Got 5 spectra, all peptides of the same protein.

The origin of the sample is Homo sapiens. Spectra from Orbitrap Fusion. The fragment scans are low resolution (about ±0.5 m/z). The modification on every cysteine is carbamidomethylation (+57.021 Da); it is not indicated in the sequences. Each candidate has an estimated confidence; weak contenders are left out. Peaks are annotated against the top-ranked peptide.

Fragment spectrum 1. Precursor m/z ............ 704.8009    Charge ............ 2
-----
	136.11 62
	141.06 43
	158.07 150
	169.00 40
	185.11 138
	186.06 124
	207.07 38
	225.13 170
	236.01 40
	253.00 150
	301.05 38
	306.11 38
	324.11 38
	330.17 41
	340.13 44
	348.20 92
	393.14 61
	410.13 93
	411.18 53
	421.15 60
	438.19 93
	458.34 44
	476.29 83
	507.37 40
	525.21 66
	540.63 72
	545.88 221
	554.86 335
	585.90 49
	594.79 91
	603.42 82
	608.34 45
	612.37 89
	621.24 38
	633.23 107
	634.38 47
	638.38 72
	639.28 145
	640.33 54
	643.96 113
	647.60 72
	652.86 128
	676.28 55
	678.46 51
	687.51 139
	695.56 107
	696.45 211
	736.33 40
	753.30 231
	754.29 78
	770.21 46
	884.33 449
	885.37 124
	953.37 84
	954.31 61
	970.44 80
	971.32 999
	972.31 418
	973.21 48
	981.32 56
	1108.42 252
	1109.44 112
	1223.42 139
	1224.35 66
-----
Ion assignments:
- 185.11: y1 +R(+10)
- 348.20: y2 +Y
- 476.29: y3 +Q
- 639.28: y4 +Y
- 753.30: y5 +N
- 884.33: y6 +M
- 971.32: y7 +S
- 1108.42: y8 +H
- 554.86: y8++
- 1223.42: y9 +D
- 612.37: y9++
- 186.06: b2 +NA
- 301.05: b3 +D
- 438.19: b4 +H
- 525.21: b5 +S
- 770.21: b7 +MN
- 330.17: y2-H2O
- 621.24: y4-H2O
- 736.33: y5-NH3
- 953.37: y7-H2O
- 545.88: y8-H2O++
- 169.00: b2-NH3
- 421.15: b4-NH3
- 158.07: a2
- 410.13: a4
- 695.56: prec-H2O++
- 136.11: immonium Y
- 640.33: y4 isotope
- 754.29: y5 isotope
- 885.37: y6 isotope
- 972.31: y7 isotope
- 1109.44: y8 isotope
Likeliest peptide: NADHSMNYQYR(+10), probability 99%

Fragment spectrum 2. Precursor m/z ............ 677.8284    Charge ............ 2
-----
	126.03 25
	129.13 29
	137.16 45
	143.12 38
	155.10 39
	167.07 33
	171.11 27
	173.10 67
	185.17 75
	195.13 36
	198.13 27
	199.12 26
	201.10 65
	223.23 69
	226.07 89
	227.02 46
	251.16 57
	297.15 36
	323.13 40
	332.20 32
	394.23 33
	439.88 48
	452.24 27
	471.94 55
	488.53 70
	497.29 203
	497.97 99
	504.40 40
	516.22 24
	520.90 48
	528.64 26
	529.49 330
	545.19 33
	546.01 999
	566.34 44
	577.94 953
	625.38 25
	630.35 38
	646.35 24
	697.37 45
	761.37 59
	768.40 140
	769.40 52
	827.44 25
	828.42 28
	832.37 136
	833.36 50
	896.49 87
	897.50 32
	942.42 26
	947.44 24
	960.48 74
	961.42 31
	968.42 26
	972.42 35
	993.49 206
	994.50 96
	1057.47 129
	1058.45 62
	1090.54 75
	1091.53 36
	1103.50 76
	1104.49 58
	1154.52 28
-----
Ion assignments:
- 185.17: y1 +R(+10)
- 332.20: y2 +M(ox)
- 516.22: y4 +AL
- 630.35: y5 +N
- 761.37: y6 +M
- 832.37: y7 +A
- 960.48: y8 +Q
- 1057.47: y9 +P
- 529.49: y9++
- 1154.52: y10 +P
- 577.94: y10++
- 201.10: b2 +AE
- 167.07: y1-H2O
- 942.42: y8-H2O
- 173.10: a2
- 566.34: a6
- 697.37: a7
- 833.36: y7 isotope
- 961.42: y8 isotope
- 1058.45: y9 isotope
Likeliest peptide: AEPPQAMNALM(ox)R(+10), probability 99%

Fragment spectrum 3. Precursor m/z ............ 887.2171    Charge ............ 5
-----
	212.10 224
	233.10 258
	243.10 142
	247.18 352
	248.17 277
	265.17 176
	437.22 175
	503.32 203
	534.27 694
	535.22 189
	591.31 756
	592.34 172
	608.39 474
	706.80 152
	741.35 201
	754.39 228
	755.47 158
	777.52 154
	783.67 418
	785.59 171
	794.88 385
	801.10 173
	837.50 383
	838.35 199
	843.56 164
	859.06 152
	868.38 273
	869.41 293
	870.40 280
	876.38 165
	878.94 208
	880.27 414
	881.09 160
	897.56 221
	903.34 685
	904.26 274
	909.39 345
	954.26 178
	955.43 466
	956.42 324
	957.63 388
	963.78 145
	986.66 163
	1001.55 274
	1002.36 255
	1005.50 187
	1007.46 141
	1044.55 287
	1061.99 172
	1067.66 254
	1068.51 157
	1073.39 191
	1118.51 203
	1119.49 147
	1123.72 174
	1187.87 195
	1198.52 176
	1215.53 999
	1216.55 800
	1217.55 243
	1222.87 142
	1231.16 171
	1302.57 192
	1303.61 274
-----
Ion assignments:
- 212.10: y2 +GK(+8)
- 437.22: y4 +PQ
- 534.27: y5 +P
- 591.31: y6 +G
- 754.39: y7 +Y
- 868.38: y8 +N
- 955.43: y9 +S
- 1118.51: y10 +Y
- 1215.53: y11 +P
- 608.39: y11++
- 1302.57: y12 +S
- 265.17: b2 +K(+8)Q
- 741.35: b7
- 869.41: b8 +Q
- 1005.50: b9 +K(+8)
- 503.32: b9++
- 777.52: b15++
- 859.06: b16++ +Y
- 794.88: b22+++
- 837.50: b23+++ +Q
- 880.27: b24+++ +Q
- 909.39: b25+++ +S
- 1073.39: b29+++
- 1198.52: y11-NH3
- 247.18: b2-H2O
- 535.22: y5 isotope
- 592.34: y6 isotope
- 956.42: y9 isotope
- 1119.49: y10 isotope
- 1216.55: y11 isotope
Likeliest peptide: K(+8)QPHGGQQK(+8)PSYGSGYQSHQGQQQSYNQSPYSNYGPPQGK(+8), probability 99%

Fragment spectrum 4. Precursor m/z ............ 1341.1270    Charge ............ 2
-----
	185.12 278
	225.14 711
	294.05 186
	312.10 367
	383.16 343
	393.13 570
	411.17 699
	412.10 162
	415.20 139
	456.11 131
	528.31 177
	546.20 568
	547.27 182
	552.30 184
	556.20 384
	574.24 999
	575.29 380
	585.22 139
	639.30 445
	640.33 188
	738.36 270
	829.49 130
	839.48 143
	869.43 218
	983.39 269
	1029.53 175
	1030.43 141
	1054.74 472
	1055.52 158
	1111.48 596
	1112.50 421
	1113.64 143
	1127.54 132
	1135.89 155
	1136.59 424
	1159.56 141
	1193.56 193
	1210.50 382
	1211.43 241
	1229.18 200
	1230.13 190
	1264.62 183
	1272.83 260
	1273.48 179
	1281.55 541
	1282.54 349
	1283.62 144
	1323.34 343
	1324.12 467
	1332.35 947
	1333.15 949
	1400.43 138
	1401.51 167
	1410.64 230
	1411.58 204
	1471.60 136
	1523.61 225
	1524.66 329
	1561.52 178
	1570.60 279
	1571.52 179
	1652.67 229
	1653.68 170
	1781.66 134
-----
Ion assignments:
- 185.12: y1 +R(+10)
- 415.20: y3 +TE
- 552.30: y4 +H
- 639.30: y5 +S
- 738.36: y6 +V
- 869.43: y7 +M
- 983.39: y8 +N
- 1111.48: y9 +Q
- 1210.50: y10 +V
- 1281.55: y11 +A
- 1410.64: y12 +E
- 1523.61: y13 +L
- 1652.67: y14 +E
- 1054.74: y18++
- 1229.18: y21++ +SVY
- 1272.83: y22++ +S
- 225.14: b2 +HS
- 312.10: b3 +S
- 411.17: b4 +V
- 574.24: b5 +Y
- 1029.53: b9
- 1471.60: b13
- 1570.60: b14 +V
- 1193.56: y10-NH3
- 1264.62: y11-NH3
- 294.05: b3-H2O
- 393.13: b4-H2O
- 556.20: b5-H2O
- 383.16: a4
- 546.20: a5
- 1332.35: prec-H2O++
- 412.10: b4 isotope
- 575.29: b5 isotope
- 640.33: y5 isotope
- 1030.43: b9 isotope
- 1112.50: y9 isotope
- 1211.43: y10 isotope
- 1282.54: y11 isotope
- 1411.58: y12 isotope
- 1571.52: b14 isotope
- 1653.68: y14 isotope
Likeliest peptide: HSSVYPTQEELEAVQNMVSHTER(+10), probability 99%

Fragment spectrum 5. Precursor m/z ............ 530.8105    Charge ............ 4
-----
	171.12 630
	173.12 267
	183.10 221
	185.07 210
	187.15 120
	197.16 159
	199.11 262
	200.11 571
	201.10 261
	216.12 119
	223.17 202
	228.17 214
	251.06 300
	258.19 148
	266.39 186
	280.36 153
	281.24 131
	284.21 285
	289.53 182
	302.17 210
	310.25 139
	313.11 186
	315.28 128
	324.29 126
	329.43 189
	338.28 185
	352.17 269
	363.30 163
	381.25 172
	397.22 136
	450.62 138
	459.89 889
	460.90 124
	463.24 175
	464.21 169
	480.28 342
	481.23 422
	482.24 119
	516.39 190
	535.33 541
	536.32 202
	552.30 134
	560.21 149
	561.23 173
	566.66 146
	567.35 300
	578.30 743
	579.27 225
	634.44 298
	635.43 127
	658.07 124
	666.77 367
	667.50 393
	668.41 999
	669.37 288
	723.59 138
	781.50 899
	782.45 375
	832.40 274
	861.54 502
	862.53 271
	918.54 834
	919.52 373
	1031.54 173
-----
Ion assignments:
- 185.07: y1 +R(+10)
- 284.21: y2 +V
- 480.28: y4 +PV
- 567.35: y5 +S
- 668.41: y6 +T
- 781.50: y7 +L
- 918.54: y8 +H
- 459.89: y8++
- 1031.54: y9 +I
- 516.39: y9++
- 666.77: y12++ +SLT
- 723.59: y13++ +L
- 216.12: b2 +NT
- 352.17: b3 +K(+8)
- 481.23: b4 +E
- 578.30: b5 +P
- 338.28: b6++ +P
- 199.11: b2-NH3
- 561.23: b5-NH3
- 324.29: a3
- 463.24: b4-H2O or y4-NH3
- 482.24: b4 isotope
- 579.27: b5 isotope
- 669.37: y6 isotope
- 782.45: y7 isotope
- 919.52: y8 isotope
Likeliest peptide: NTK(+8)EPPLSLTIHLTSPVVR(+10), probability 99%

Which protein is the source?
Interleukin enhancer-binding factor 3 (ILF3, Q12906).

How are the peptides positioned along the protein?
HSSVYPTQEELEAVQNMVSHTER (18-40), NTKEPPLSLTIHLTSPVVR (159-177), AEPPQAMNALMR (397-408), KQPHGGQQKPSYGSGYQSHQGQQQSYNQSPYSNYGPPQGK (734-773), NADHSMNYQYR (884-894).

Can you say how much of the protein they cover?
105 of 894 amino acid residues (12%).